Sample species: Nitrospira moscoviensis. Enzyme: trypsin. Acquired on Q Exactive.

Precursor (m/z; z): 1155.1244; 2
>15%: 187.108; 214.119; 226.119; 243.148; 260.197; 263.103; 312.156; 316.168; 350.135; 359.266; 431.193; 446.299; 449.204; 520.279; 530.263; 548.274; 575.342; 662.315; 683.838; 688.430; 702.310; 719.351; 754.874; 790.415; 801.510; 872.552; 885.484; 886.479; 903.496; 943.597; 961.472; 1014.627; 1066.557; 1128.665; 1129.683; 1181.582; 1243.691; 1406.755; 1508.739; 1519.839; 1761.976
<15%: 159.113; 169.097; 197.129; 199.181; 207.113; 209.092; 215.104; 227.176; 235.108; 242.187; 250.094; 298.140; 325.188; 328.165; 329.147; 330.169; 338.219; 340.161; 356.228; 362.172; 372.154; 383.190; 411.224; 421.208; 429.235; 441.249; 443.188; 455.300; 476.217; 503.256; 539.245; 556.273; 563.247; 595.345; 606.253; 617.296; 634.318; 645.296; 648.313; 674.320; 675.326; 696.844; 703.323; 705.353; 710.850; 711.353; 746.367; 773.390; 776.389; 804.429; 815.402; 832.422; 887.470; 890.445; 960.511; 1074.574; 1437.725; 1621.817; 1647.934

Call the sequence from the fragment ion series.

With m/z 1155.1244 and charge 2+, the precursor has a neutral mass of 2308.234 Da.

y series from the C-terminal end, starting value H2O + H+ (19.018):
y2 260.197: +241.179 = a gap that fits K + L/I (order open)
y3 359.266: +99.069 = V
y4 446.299: +87.033 = S
y5 575.342: +129.043 = E
y6 688.430: +113.088 = L/I
y7 801.510: +113.080 = L/I
y8 872.552: +71.042 = A
y10 1014.627: +142.075 = a mass that would fit A + A
y11 1128.665: +114.038 = N
y12 1243.691: +115.026 = D
y13 1406.755: +163.064 = Y
y14 1519.839: +113.084 = L/I
y15 1647.934: +128.095 = K
y16 1761.976: +114.042 = N
From the last y ion up to MH+: 547.27 = an unresolved gap

In the b series, reading runs from the N-terminus and begins at a proton (1.007):
b2 187.108: +186.101 = a gap that fits S + V (order open)
b4 449.204: +262.096 = a gap that fits D + F, or M + M (order open)
b5 548.274: +99.070 = V
b6 662.315: +114.041 = N
b7 790.415: +128.100 = K
b8 903.496: +113.081 = L/I
b9 1066.557: +163.061 = Y
b10 1181.582: +115.025 = D
b? 1508.739: +327.157 = an unresolved gap
b? 1621.817: +113.078 = L/I

Combined: {186.101}{262.096}VNKLYDN{142.075}ALLESV{241.179}. These steps give only the mass of each gap. Any L could be I.

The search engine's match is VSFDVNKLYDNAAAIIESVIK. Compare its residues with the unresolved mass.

186.101: VS, 186.100 by calculation
262.096: FD, 262.095 by calculation
142.075: AA, 142.074 by calculation
241.179: IK, 241.179 by calculation
Whole peptide: calculated 2308.231 Da, measured 2308.234.

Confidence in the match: high
Assignments:
m/z 159.113: a2
m/z 169.097: b2-18
m/z 187.108: b2
m/z 199.181: internal-II-28
m/z 207.113: internal-SF-28
m/z 214.119: internal-VN
m/z 215.104: internal-DV
m/z 227.176: internal-II
m/z 235.108: internal-SF
m/z 242.187: y2-18
m/z 243.148: internal-NK
m/z 260.197: y2
m/z 263.103: internal-FD
m/z 312.156: internal-IES-18
m/z 316.168: b3-18
m/z 328.165: internal-NAAA
m/z 329.147: internal-DVN
m/z 330.169: internal-IES
m/z 350.135: internal-SFD
m/z 356.228: internal-NKL
m/z 359.266: y3
m/z 362.172: internal-FDV
m/z 372.154: internal-DNAA
m/z 421.208: a4
m/z 429.235: internal-IESV
m/z 431.193: b4-18
m/z 446.299: y4
m/z 449.204: b4
m/z 455.300: internal-VNKL
m/z 476.217: internal-FDVN
m/z 520.279: a5
m/z 530.263: b5-18
m/z 548.274: b5
m/z 575.342: y5
m/z 634.318: a6
m/z 648.313: b11^2
m/z 662.315: b6
m/z 675.326: b12-17^2
m/z 683.838: b12^2
m/z 688.430: y6
m/z 719.351: b13^2
m/z 746.367: b14-17^2
m/z 754.874: b14^2
m/z 773.390: b7-17
m/z 790.415: b7
m/z 801.510: y7
m/z 872.552: y8
m/z 885.484: b8-18
m/z 903.496: b8
m/z 1014.627: y10
m/z 1066.557: b9
m/z 1128.665: y11
m/z 1181.582: b10
m/z 1243.691: y12
m/z 1406.755: y13
m/z 1508.739: b14
m/z 1519.839: y14
m/z 1621.817: b15
m/z 1647.934: y15
m/z 1761.976: y16